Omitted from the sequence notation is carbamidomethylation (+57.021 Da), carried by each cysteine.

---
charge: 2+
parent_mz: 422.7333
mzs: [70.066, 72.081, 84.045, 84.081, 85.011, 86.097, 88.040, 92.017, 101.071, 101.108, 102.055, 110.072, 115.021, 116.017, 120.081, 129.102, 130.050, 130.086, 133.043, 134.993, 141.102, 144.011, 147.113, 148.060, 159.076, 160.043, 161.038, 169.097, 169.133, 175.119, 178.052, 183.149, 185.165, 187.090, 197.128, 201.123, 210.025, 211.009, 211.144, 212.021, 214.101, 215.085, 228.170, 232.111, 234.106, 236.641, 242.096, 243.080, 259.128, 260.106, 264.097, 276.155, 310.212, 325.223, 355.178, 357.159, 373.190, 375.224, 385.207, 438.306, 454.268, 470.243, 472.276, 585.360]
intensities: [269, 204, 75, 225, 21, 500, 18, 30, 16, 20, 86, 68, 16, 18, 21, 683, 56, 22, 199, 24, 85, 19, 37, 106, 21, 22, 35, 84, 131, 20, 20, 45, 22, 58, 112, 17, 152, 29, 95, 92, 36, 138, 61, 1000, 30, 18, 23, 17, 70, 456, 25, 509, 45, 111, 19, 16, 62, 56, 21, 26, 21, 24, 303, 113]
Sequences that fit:
* CVIPVKE - 0.95
Modifications: only the fixed ones
Molecular formula: C37H65N9O11S
Calculated mass: 843.4524 Da
Error: -0.4 ppm
Matched intensity: 72%
Source protein: WAP four-disulfide core domain protein 12 (WFDC12, Q8WWY7)
Protein positions: 70-76
Protein's organism: Homo sapiens
Fragment assignments: 148.060: y1, 276.155: y2, 375.224: y3, 472.276: y4, 236.641: y4²⁺, 585.360: y5, 260.106: b2, 373.190: b3, 470.243: b4, 130.050: y1-H2O, 259.128: y2-NH3, 454.268: y4-H2O, 242.096: b2-H2O, 355.178: b3-H2O, 133.043: a1, 232.111: a2, 169.133: int(PV-CO), 183.149: int(IP-CO), 197.128: int(PV), 211.144: int(IP), 228.170: int(VK), 310.212: int(VIP), 325.223: int(PVK), 438.306: int(IPVK), 70.066: imm(P), 72.081: imm(V), 84.045: imm(E-H2O), 84.081: imm(K-NH3), 86.097: imm(L/I), 101.108: imm(K), 102.055: imm(E)

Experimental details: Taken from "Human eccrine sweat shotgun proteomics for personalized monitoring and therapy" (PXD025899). The origin of the sample is Homo sapiens. Sample conditions: material: eccrine sweat; clinical group: healthy. Cleavage enzyme: trypsin. Acquired on Q Exactive Plus. The peak lists were processed by MaxQuant, which moves fragments of known charge to their 1+ m/z.